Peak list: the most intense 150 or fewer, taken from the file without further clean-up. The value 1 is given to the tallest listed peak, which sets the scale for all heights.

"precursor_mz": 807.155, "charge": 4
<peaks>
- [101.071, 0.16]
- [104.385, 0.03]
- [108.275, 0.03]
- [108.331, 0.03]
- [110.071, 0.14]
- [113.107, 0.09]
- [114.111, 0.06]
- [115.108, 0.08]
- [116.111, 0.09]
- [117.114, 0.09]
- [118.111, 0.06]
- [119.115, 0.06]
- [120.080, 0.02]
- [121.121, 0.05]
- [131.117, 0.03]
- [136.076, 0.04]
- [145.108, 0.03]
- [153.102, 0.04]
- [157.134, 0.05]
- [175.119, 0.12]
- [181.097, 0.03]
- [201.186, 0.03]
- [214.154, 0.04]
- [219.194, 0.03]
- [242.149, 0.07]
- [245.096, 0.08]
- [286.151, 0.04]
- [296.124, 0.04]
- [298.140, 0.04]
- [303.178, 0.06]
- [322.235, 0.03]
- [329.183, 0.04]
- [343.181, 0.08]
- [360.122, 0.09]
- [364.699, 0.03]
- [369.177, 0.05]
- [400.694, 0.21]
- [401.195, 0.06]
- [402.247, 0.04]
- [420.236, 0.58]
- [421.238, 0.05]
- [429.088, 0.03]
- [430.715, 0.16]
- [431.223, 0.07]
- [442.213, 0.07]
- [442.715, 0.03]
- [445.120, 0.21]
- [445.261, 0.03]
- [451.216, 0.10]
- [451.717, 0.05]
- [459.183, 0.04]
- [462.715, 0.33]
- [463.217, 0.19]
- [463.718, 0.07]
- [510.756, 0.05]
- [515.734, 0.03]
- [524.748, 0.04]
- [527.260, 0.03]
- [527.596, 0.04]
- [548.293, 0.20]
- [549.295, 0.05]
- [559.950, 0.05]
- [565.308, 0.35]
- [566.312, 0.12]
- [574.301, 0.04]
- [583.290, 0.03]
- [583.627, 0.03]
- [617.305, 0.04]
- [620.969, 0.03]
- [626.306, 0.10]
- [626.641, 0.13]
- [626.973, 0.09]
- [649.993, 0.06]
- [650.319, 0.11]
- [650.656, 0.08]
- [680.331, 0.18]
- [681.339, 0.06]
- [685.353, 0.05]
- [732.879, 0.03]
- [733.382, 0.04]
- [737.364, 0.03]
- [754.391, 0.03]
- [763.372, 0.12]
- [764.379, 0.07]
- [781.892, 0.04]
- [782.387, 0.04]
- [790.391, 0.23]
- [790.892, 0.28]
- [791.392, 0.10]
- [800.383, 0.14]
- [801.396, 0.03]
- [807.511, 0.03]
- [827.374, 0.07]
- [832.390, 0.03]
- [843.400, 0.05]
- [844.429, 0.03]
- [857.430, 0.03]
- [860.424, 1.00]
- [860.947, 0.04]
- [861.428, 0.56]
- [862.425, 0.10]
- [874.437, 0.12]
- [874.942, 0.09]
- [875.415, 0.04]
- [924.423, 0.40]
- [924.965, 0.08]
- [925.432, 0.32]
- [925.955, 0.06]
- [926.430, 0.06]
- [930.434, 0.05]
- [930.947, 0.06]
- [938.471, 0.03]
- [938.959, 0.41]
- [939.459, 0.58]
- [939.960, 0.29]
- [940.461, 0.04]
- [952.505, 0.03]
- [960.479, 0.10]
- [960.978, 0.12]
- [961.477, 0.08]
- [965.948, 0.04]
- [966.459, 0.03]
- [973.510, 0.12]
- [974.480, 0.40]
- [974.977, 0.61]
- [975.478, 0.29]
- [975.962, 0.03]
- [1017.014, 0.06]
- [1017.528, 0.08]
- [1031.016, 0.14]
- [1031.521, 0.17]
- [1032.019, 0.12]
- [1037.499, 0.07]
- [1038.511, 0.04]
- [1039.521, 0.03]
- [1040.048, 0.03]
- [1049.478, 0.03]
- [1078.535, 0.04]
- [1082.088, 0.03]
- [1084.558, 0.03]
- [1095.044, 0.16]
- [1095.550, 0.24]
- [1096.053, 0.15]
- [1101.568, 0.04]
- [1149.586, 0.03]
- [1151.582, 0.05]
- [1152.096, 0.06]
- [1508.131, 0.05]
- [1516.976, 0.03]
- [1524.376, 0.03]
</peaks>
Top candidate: (itraq8)-DQHDTFFLRDPAEALQLPM(ox)DYVQR
Conf.: 99%
Molecular formula: C136[13C]7H217N38[15N]O44S | Bonds covered: 20 of 23 | Observed mass: 3224.591 Da | Residues the ladder does not order: F7-R9, P11-A12
Marked peaks: 101.07 = immonium Q, 110.07 = immonium H, 113.11 = reporter ion, 114.11 = reporter ion, 115.11 = reporter ion, 116.11 = reporter ion, 117.11 = reporter ion, 118.11 = reporter ion, 119.12 = reporter ion, 121.12 = reporter ion, 136.08 = immonium Y, 175.12 = y1, 214.15 = LQ-28 internal, 242.15 = LQ internal, 245.10 = PM(ox) internal, 286.15 = y2-17, 298.14 = PAE internal, 303.18 = y2, 343.18 = b3^2+, 360.12 = PM(ox)D internal, 369.18 = PAEA internal, 400.69 = b4^2+, 401.20 = b4^2+ isotope, 402.25 = y3, 420.24 = b1, 421.24 = b1 isotope, 430.72 = y7-64^2+, 431.22 = y7-64^2+ isotope, 442.21 = b5-18^2+, 442.72 = b5-18^2+ isotope, 451.22 = b5^2+, 451.72 = b5^2+ isotope, 462.72 = y7^2+, 463.22 = y7^2+ isotope, 463.72 = y7^2+ 2nd isotope, 524.75 = b6^2+, 527.26 = b10^3+, 527.60 = b10^3+ isotope, 548.29 = b2, 549.30 = b2 isotope, 565.31 = y4, 566.31 = y4 isotope, 583.29 = y9^2+, 626.31 = b13^3+, 626.64 = b13^3+ isotope, 626.97 = b13^3+ 2nd isotope, 649.99 = b14^3+, 650.32 = b14^3+ isotope, 650.66 = b14^3+ 2nd isotope, 680.33 = y5, 681.34 = y5 isotope, 685.35 = b3, 732.88 = b9^2+, 733.38 = b9^2+ isotope, 763.37 = y6-64, 764.38 = y6-64 isotope, 790.39 = b10^2+, 790.89 = b10^2+ isotope, 791.39 = b10^2+ 2nd isotope, 800.38 = b4, 801.40 = b4 isotope, 827.37 = y6, 860.42 = y7-64, 861.43 = y7-64 isotope, 862.43 = y7-64 2nd isotope, 874.44 = b12^2+, 874.94 = b12^2+ isotope, 924.42 = y7, 925.43 = y7 isotope, 926.43 = y7 2nd isotope, 930.43 = b13-17^2+, 930.95 = b13-17^2+ isotope, 938.96 = b13^2+, 939.46 = b13^2+ isotope, 939.96 = b13^2+ 2nd isotope, 940.46 = b13^2+ 3rd isotope, 965.95 = b14-17^2+, 966.46 = b14-17^2+ isotope, 973.51 = y8-64, 974.48 = b14^2+, 974.98 = b14^2+ isotope, 975.48 = b14^2+ 2nd isotope, 1031.02 = b15^2+, 1031.52 = b15^2+ isotope, 1032.02 = b15^2+ 2nd isotope, 1037.50 = y8, 1038.51 = y8 isotope, 1039.52 = y8 2nd isotope, 1095.04 = b16^2+, 1095.55 = b16^2+ isotope, 1096.05 = b16^2+ 2nd isotope, 1101.57 = y9-64, 1151.58 = b17^2+, 1152.10 = b17^2+ isotope

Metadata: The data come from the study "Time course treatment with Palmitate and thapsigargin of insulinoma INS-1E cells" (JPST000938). The sample was prepared from Rattus rattus. Recorded for this sample: material: INS-1E insulinoma cells; strain: INS-1E. Digested with trypsin. Run on LTQ Orbitrap Velos, fragmented with HCD.